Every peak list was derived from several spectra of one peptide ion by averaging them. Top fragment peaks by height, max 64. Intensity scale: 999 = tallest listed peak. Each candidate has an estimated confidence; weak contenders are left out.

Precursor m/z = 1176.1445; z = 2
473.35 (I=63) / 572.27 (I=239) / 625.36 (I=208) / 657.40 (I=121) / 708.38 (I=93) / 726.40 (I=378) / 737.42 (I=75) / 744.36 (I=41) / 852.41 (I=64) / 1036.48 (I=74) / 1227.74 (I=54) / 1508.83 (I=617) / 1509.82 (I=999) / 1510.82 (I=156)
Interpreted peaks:
- y4, 473.35
- y6 +AL, 657.40
- y11, 1227.74
- y14 +PLA, 1508.83
- b5, 572.27
- b7 +AT, 744.36
- b6-H2O, 625.36
- b7-H2O, 726.40
- b10-NH3, 1036.48
Likeliest peptide: (ac)-SVIETATVPLAQQQAN(deam)ALLNVK, probability 0.85 / (ac)-SVIETATVPLAQQQANALLN(deam)VK, probability 0.05
The site of the modification is ambiguous.
Explained intensity: 56%; Bonds covered: 6 of 21

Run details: Sampled organism(s): Escherichia coli. Precursor fragmentation: HCD. The fragment scans are low resolution (about ±0.5 m/z).